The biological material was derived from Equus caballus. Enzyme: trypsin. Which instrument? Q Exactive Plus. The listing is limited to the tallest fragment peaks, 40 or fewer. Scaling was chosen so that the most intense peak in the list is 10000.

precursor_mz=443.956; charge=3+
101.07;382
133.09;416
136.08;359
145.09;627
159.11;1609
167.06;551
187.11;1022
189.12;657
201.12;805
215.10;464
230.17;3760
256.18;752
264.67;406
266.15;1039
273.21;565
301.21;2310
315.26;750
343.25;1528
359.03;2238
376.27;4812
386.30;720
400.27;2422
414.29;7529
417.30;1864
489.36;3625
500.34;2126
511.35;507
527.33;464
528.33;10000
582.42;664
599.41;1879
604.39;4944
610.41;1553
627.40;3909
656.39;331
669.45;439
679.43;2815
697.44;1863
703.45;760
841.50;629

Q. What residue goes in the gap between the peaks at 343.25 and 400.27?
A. Gap of 57.02 observed, consistent with residue mass 57.02 for glycine (G).

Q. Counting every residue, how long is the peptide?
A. Its length is 8 residues.

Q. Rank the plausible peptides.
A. (+229.16)-IGQVVDLK(+229.16) 0.99

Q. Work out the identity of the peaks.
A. 376.27 y1, 489.36 y2, 604.39 y3, 703.45 y4, 343.25 b1, 400.27 b2, 528.33 b3, 627.40 b4, 841.50 b6, 315.26 a1, 500.34 a3, 599.41 a4, 187.11 int VD-CO, 215.10 int VD, 101.07 immonium Q, 230.17 tag ion

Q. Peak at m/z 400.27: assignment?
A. m/z 400.27: b2, the first 2 residues (IG), charge 1+.

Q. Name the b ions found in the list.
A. b1, b2, b3, b4 and b6.

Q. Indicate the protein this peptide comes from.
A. BPI fold containing family A member 2 (BPIFA2, F7DU87), residues 140 to 147; number of other genes with the same peptide: 1.

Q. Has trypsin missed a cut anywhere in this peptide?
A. No missed cleavages.